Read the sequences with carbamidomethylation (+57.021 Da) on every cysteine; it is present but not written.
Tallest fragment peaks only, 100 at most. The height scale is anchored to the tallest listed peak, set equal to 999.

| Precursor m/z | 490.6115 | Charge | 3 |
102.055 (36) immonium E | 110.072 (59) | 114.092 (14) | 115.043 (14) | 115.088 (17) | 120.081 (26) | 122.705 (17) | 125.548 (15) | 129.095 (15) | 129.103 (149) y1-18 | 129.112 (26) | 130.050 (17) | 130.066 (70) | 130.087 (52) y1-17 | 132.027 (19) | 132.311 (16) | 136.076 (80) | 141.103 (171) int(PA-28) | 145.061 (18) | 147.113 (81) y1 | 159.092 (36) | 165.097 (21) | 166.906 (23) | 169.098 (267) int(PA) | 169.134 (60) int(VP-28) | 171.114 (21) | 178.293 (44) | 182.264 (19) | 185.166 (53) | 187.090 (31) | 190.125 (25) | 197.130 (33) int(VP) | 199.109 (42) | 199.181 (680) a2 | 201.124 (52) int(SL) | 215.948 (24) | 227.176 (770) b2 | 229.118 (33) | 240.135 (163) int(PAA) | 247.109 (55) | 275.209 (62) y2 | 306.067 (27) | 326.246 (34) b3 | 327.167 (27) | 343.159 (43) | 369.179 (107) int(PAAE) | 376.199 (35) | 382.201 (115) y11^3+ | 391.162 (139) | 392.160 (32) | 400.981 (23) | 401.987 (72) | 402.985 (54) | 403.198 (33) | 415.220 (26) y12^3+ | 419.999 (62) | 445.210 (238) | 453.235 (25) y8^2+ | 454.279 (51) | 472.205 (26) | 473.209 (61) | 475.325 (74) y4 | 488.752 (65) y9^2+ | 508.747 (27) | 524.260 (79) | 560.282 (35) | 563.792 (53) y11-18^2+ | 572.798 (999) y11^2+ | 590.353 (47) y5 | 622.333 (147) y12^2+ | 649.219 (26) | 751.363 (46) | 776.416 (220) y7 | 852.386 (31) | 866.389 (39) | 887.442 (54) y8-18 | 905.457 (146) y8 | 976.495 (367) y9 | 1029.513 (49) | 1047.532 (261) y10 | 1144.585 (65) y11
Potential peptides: {"LLVPAAEGEDSLKK": "almost certain, 99%"}
Modifications: none
Precursor mass error: -0.7 ppm
Share of listed intensity explained: 72%
Bonds covered: 10 of 13
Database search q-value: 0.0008
From protein: KH domain-containing RNA-binding protein QKI (QKI, Q96PU8)
Protein positions: 178-191
Organism: Homo sapiens
Measured neutral mass: 1468.813 Da
Order not shown by the fragments: G8-E9, S11-L12

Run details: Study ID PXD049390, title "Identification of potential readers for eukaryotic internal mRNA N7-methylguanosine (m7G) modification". Derived from Homo sapiens. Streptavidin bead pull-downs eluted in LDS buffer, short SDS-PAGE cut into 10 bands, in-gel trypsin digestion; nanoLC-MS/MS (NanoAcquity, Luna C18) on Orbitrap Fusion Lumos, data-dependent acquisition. Recorded for this sample: strain: HepG2; material: cell lysate; extract: biotinylated RNA probe streptavidin pull-down; fraction: gel band 10. Cleaved with trypsin. The instrument in this experiment was Orbitrap Fusion Lumos.